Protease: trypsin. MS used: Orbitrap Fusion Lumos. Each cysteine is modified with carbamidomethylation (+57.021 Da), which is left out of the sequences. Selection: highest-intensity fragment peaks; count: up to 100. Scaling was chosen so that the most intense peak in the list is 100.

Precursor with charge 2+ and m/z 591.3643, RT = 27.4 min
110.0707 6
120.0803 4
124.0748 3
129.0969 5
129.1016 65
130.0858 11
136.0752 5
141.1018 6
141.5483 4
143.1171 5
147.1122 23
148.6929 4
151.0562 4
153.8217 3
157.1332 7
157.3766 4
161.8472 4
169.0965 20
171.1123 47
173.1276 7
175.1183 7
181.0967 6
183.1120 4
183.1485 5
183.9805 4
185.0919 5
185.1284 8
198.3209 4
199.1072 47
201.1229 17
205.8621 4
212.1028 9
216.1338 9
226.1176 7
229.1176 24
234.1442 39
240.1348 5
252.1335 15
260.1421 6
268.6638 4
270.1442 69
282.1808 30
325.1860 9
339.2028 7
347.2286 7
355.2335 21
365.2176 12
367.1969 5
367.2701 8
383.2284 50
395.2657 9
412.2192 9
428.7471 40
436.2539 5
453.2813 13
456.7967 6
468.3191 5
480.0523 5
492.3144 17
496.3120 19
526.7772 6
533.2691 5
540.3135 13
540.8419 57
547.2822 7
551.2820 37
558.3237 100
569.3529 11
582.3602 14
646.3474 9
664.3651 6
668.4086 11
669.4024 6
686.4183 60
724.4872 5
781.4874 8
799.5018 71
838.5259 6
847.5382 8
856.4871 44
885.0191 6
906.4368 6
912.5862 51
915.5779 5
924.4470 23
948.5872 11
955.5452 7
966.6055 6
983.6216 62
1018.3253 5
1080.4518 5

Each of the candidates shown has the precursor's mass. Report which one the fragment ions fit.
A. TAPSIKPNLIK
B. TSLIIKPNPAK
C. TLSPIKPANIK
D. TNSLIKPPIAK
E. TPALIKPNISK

Option: E; peptide: TPALIKPNISK.

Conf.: 99%
Matched peaks: {"558.3237": "y5+", "799.5018": "y7+", "270.1442": "b3+", "129.1016": "y1-H2O+", "983.6216": "y9+", "686.4183": "y6+", "540.8419": "y10++", "912.5862": "y8+", "383.2284": "b4+", "171.1123": "a2+", "199.1072": "b2+", "234.1442": "y2+", "282.1808": "internal PAL", "147.1122": "y1+", "355.2335": "a4+", "169.0965": "internal PA", "496.3120": "b5+", "201.1229": "internal IS", "492.3144": "y9++", "252.1335": "b3-H2O+", "582.3602": "precursor-H2O++", "453.2813": "internal IKPN", "540.3135": "y5-H2O+", "365.2176": "b4-H2O+", "130.0858": "y1-NH3+", "668.4086": "y6-H2O+", "948.5872": "b9+", "216.1338": "y2-H2O+", "212.1028": "internal PN", "395.2657": "internal PALI", "325.1860": "internal PNI", "412.2192": "internal PNIS", "185.1284": "internal AL", "781.4874": "y7-H2O+", "157.1332": "internal AL-CO", "347.2286": "y3+", "173.1276": "internal IS-CO", "456.7967": "y8++", "181.0967": "b2-H2O+", "141.1018": "internal PA-CO", "966.6055": "y9-NH3+", "468.3191": "a5+", "183.1120": "internal IS-H2O"}
Probably co-isolated: MKEMIPSYGK (2+), giving b2+ 260.1421, y3+ 367.1969, y5+ 551.2820, y6+ 664.3651, y8+ 924.4470